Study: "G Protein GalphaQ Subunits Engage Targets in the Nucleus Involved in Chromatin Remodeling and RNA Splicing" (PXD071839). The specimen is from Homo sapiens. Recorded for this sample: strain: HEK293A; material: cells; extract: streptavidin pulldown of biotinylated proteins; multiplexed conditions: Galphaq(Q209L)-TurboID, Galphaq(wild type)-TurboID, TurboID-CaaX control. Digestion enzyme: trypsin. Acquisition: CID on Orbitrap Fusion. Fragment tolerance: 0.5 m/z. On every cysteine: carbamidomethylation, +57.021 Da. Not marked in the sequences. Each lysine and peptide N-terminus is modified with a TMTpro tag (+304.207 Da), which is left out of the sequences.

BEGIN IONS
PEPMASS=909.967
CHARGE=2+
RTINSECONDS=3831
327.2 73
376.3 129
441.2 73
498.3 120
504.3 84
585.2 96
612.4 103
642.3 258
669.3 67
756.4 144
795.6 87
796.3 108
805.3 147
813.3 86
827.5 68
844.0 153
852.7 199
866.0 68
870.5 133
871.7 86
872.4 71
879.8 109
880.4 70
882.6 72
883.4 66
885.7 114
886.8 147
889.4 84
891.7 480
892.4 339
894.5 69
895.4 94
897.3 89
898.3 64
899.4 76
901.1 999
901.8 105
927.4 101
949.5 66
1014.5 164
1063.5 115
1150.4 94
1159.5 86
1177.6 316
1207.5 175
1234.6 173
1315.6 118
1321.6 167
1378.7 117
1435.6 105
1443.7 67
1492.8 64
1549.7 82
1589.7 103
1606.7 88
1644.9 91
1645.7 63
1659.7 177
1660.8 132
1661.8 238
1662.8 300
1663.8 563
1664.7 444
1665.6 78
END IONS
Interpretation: AQGGSSDSSLALHER
Match probability: 0.90
Close rivals: none found
PTMs: only the fixed ones
Calculated monoisotopic mass: 1817.9192 Da
Matched intensity: 24%
Protein match: Golgin subfamily A member 3 (GOLGA3, Q08378)
Identified fragments:
376.3,b1
441.2,y3
504.3,b2
889.4,b7-H2O
894.5,y8-H2O
901.1,parent-H2O++
1063.5,b9-H2O
1177.6,b10-NH3
1315.6,y13
1378.7,b12
1443.7,y14
1644.9,b14
1645.7,b14 13C